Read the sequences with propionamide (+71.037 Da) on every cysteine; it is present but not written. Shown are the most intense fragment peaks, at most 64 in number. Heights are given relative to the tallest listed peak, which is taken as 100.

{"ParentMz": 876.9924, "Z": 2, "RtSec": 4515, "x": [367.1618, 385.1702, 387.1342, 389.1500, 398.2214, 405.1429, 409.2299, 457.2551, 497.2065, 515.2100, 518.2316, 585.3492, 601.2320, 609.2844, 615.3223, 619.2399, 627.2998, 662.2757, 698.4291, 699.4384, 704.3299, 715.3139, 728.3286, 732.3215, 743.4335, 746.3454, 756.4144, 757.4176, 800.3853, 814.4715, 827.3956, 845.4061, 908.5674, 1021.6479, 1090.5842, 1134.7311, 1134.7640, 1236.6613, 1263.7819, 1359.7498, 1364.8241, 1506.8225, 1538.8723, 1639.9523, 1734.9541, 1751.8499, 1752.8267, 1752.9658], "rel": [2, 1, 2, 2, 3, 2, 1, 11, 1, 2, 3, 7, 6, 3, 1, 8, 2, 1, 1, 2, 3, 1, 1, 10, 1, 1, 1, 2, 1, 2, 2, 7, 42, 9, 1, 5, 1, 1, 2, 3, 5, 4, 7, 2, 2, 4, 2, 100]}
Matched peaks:
m/z 457.26: y4
m/z 585.35: y5 +K
m/z 698.43: y6 +I
m/z 908.57: y8 +PL
m/z 1021.65: y9 +L
m/z 1134.73: y10 +L
m/z 1263.78: y11 +E
m/z 1364.82: y12 +T
m/z 1538.87: y13 +C
m/z 389.15: b3 +DVC
m/z 619.24: b5 +TE
m/z 732.32: b6 +L
m/z 845.41: b7 +L
m/z 601.23: b5-H2O
m/z 827.40: b7-H2O
m/z 704.33: a6
m/z 1752.97: prec
m/z 387.13: int CTE-H2O
m/z 405.14: int CTE
m/z 518.23: int CTEL
Peptide call: DVCTELLPLIKPQGR (very strong)
Modifications: only the fixed ones | Matched intensity: 82% | Bonds covered: 9 of 14 | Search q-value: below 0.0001 | Protein match: Carbonyl reductase [NADPH] 1 (CBR1, P16152) | Organism: Homo sapiens | Neutral mass: 1751.970 Da | Order taken from the database: D1-V2, P8-L9, P12-R15

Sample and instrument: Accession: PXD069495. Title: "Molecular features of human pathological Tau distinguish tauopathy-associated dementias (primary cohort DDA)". Species: Homo sapiens. Cortex homogenised, sarkosyl-insoluble fraction isolated by ultracentrifugation, FASP trypsin digestion with acrylamide alkylation, C18 desalting; nanoElute C18 90 min gradient on timsTOF Pro in DDA-PASEF mode. Experimental condition: material: cerebral cortex; clinical group: chronic traumatic encephalopathy; extract: sarkosyl-insoluble fraction. Protein cleavage by trypsin. The instrument used was timsTOF Pro.